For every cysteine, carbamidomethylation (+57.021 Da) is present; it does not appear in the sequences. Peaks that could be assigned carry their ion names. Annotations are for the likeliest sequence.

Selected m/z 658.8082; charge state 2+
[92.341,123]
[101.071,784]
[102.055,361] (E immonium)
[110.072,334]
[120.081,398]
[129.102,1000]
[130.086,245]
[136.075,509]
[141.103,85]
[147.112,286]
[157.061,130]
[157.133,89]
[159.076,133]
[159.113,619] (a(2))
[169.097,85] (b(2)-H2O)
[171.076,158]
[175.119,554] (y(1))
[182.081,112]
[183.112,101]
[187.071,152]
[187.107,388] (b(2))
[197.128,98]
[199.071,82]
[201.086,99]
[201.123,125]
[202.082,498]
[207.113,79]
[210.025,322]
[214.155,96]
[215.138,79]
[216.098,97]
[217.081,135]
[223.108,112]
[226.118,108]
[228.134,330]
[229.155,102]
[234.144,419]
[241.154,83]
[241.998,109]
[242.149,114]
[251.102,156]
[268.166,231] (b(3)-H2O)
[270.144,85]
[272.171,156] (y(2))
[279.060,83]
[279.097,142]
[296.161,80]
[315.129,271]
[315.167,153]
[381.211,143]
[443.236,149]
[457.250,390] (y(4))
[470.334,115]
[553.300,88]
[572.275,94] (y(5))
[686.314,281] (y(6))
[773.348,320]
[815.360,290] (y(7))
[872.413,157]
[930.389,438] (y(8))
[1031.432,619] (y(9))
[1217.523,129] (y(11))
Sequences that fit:
* VSVTDENDNAPR [very high, 99%]
Modifications: none | Elemental formula: C52H85N17O23 | Cleavages seen: 10 of 11 | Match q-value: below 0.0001 | Protein match: Protocadherin-16 (dchs1b, A0A8M9QL21) | Position in protein: 1102-1113 | Residues the ladder does not order: N9-A10

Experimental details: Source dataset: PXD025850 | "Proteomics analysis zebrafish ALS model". The sample comes from Danio rerio. Sample conditions: material: whole larvae; time: 6 days post fertilization. The peptides come from proteins digested with trypsin. Acquisition instrument: Q Exactive.